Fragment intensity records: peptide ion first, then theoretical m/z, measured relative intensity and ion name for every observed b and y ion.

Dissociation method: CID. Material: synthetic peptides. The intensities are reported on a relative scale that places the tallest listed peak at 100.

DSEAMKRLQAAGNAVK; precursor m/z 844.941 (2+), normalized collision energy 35
332.109 (2) <b3>
403.146 (10) <b4>
514.304 (2) <y10^2>
534.186 (10) <b5>
578.352 (15) <y11^2>
643.872 (11) <y12^2>
662.281 (4) <b6>
679.390 (25) <y13^2>
743.912 (7) <y14^2>
758.416 (6) <y8>
787.428 (100) <y15^2>
818.383 (2) <b7>
1027.601 (87) <y10>
1155.696 (25) <y11>
1286.736 (8) <y12>
1357.773 (2) <y13>

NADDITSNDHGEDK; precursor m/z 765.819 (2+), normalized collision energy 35
262.140 (10) <y2>
301.114 (3) <b3>
416.141 (21) <b4>
448.204 (17) <y4>
501.710 (13) <y9^2>
529.225 (13) <b5>
558.252 (6) <y10^2>
585.263 (23) <y5>
615.765 (22) <y11^2>
630.273 (9) <b6>
673.279 (42) <y12^2>
692.766 (1) <b13^2>
700.290 (13) <y6>
708.797 (12) <y13^2>
717.305 (3) <b7>
814.333 (16) <y7>
901.365 (44) <y8>
946.375 (7) <b9>
1002.412 (100) <y9>
1083.434 (16) <b10>
1115.496 (22) <y10>
1140.455 (4) <b11>
1230.523 (15) <y11>
1269.498 (19) <b12>
1345.550 (13) <y12>
1384.525 (12) <b13>

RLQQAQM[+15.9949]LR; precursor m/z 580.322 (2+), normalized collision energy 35
175.119 (45) <y1>
270.192 (10) <b2>
288.203 (20) <y2>
299.177 (10) <b5^2>
363.206 (15) <b6^2>
398.251 (30) <b3>
435.238 (5) <y3>
436.724 (65) <b7^2>
445.729 (5) <y7^2>
493.266 (10) <b8^2>
502.271 (20) <y8^2>
526.310 (75) <b4>
563.297 (60) <y4>
597.347 (35) <b5>
634.334 (15) <y5>
725.405 (100) <b6>
762.393 (15) <y6>
872.441 (55) <b7>
890.451 (10) <y7>
985.525 (90) <b8>
1003.535 (55) <y8>

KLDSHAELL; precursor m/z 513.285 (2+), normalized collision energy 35
242.186 (1) <b2>
245.186 (8) <y2>
326.674 (2) <b6^2>
357.213 (3) <b3>
374.229 (1) <y3>
391.196 (24) <b7^2>
445.266 (1) <y4>
447.738 (100) <b8^2>
449.237 (1) <y8^2>
581.304 (6) <b5>
582.325 (2) <y5>
652.341 (6) <b6>
669.357 (3) <y6>
781.384 (18) <b7>
784.384 (3) <y7>
894.468 (4) <b8>
897.468 (4) <y8>

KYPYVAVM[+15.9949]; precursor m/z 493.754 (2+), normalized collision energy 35
166.053 (50) <y1>
265.122 (28) <y2>
292.166 (28) <b2>
336.159 (59) <y3>
361.697 (2) <b6^2>
389.218 (3) <b3>
411.231 (6) <b7^2>
435.227 (14) <y4>
552.282 (13) <b4>
598.291 (7) <y5>
651.350 (79) <b5>
695.343 (52) <y6>
722.387 (38) <b6>
821.456 (100) <b7>
858.407 (2) <y7>

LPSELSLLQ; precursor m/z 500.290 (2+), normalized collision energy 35
147.076 (20) <y1>
260.160 (22) <y2>
298.176 (2) <b3>
373.245 (11) <y3>
427.219 (15) <b4>
460.277 (20) <y4>
540.303 (20) <b5>
573.361 (2) <y5>
627.335 (9) <b6>
702.403 (2) <y6>
740.419 (24) <b7>
853.503 (100) <b8>

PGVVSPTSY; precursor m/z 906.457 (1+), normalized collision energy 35
254.150 (2) <b3>
269.113 (2) <y2>
353.218 (12) <b4>
370.161 (8) <y3>
440.250 (72) <b5>
467.214 (99) <y4>
537.303 (12) <b6>
554.246 (100) <y5>
638.351 (23) <b7>
653.314 (9) <y6>
725.383 (63) <b8>
752.383 (5) <y7>
809.404 (5) <y8>

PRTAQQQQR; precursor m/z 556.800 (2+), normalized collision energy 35
175.119 (23) <y1>
213.627 (3) <b4^2>
254.161 (31) <b2>
280.151 (4) <y4^2>
303.178 (9) <y2>
341.685 (17) <b6^2>
355.209 (6) <b3>
379.699 (9) <y6^2>
405.714 (12) <b7^2>
426.246 (20) <b4>
430.223 (12) <y7^2>
431.236 (22) <y3>
469.744 (28) <b8^2>
508.273 (62) <y8^2>
682.363 (46) <b6>
687.353 (25) <y5>
758.390 (55) <y6>
810.422 (41) <b7>
859.438 (100) <y7>
938.480 (47) <b8>

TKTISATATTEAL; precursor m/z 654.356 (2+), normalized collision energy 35
203.139 (10) <y2>
230.150 (8) <b2>
331.198 (2) <b3>
332.182 (6) <y3>
352.203 (1) <b7^2>
387.721 (3) <b8^2>
433.229 (11) <y4>
438.245 (7) <b9^2>
444.282 (31) <b4>
488.769 (4) <b10^2>
531.314 (28) <b5>
534.277 (20) <y5>
553.290 (16) <b11^2>
588.809 (100) <b12^2>
602.351 (55) <b6>
603.832 (18) <y12^2>
605.314 (32) <y6>
703.398 (37) <b7>
706.362 (34) <y7>
774.436 (28) <b8>
777.399 (13) <y8>
864.431 (29) <y9>
875.483 (28) <b9>
976.531 (14) <b10>
977.515 (12) <y10>
1078.563 (12) <y11>
1105.573 (45) <b11>
1176.611 (10) <b12>

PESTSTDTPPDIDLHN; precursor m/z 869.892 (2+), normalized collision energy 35
270.120 (2) <y2>
314.135 (2) <b3>
383.204 (7) <y3>
415.182 (2) <b4>
498.231 (8) <y4>
502.214 (2) <b5>
568.765 (2) <y10^2>
603.262 (1) <b6>
611.315 (10) <y5>
713.328 (2) <y13^2>
718.289 (24) <b7>
726.342 (3) <y6>
756.844 (3) <y14^2>
803.865 (27) <b15^2>
819.337 (23) <b8>
821.366 (2) <y15^2>
823.394 (8) <y7>
916.389 (2) <b9>
920.447 (100) <y8>
1021.495 (33) <y9>
1128.469 (10) <b11>
1136.522 (10) <y10>
1237.570 (9) <y11>
1241.553 (6) <b12>
1324.602 (7) <y12>
1356.580 (10) <b13>
1425.649 (3) <y13>
1469.664 (5) <b14>
1512.681 (4) <y14>

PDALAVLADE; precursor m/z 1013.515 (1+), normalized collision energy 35
284.124 (2) <b3>
334.124 (1) <y3>
397.208 (10) <b4>
468.245 (37) <b5>
546.277 (4) <y5>
567.314 (69) <b6>
617.314 (8) <y6>
680.398 (80) <b7>
730.398 (4) <y7>
751.435 (87) <b8>
801.435 (5) <y8>
866.462 (100) <b9>
916.462 (8) <y9>

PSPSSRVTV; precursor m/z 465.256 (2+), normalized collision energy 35
185.092 (23) <b2>
219.134 (1) <y2>
356.193 (1) <b7^2>
373.214 (100) <y7^2>
406.717 (11) <b8^2>
416.730 (7) <y8^2>
456.209 (25) <b5>
561.336 (3) <y5>
648.367 (4) <y6>
711.378 (3) <b7>
745.420 (76) <y7>
832.452 (4) <y8>

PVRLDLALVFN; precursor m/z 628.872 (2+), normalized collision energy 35
280.129 (19) <y2>
353.230 (3) <b3>
379.198 (8) <y3>
383.235 (8) <b7^2>
439.777 (37) <b8^2>
466.314 (1) <b4>
489.311 (100) <b9^2>
492.282 (14) <y4>
562.845 (63) <b10^2>
563.319 (40) <y5>
580.345 (5) <y10^2>
581.341 (10) <b5>
676.403 (1) <y6>
694.425 (10) <b6>
765.462 (19) <b7>
878.546 (63) <b8>
977.614 (82) <b9>
1124.683 (4) <b10>

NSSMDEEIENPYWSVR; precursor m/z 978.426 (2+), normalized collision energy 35
361.219 (23) <y3>
535.182 (4) <b5>
547.299 (22) <y4>
646.817 (3) <y10^2>
664.224 (3) <b6>
710.362 (5) <y5>
711.338 (2) <y11^2>
793.267 (11) <b7>
807.415 (100) <y6>
834.372 (2) <y13^2>
877.888 (8) <y14^2>
906.351 (22) <b8>
921.458 (75) <y7>
1035.394 (24) <b9>
1050.500 (63) <y8>
1149.436 (35) <b10>
1163.584 (28) <y9>
1246.489 (7) <b11>
1292.627 (14) <y10>
1409.553 (11) <b12>
1421.670 (7) <y11>
1536.697 (9) <y12>
1595.632 (20) <b13>
1667.737 (2) <y13>
1682.664 (2) <b14>
1781.732 (5) <b15>